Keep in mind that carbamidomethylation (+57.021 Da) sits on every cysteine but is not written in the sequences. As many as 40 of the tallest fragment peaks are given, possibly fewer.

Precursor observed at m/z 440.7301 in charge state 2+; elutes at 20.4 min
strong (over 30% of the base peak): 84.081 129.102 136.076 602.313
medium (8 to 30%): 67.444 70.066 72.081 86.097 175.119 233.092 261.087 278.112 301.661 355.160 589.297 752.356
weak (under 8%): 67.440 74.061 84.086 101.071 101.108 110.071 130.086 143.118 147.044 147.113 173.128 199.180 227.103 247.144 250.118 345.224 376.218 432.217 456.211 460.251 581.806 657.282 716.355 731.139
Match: KYEDAVR (confidence 0.99)
Formula: C38H61N11O13
Error: +0.7 ppm
Explained intensity: 48%
Bonds covered: 5 of 6
What each peak is:
175.12  y(1)
345.22  y(3)
460.25  y(4)
589.30  y(5)
752.36  y(6)
101.11  a(1)
432.22  p-17(2+)
72.08  V immonium
84.08  K-17 immonium
136.08  Y immonium

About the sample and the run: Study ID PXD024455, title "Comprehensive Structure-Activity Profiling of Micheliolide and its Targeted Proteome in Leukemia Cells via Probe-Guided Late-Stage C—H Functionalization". Species: Homo sapiens. The peptides result from digestion with trypsin. Instrument = Q Exactive Plus; fragmentation = HCD.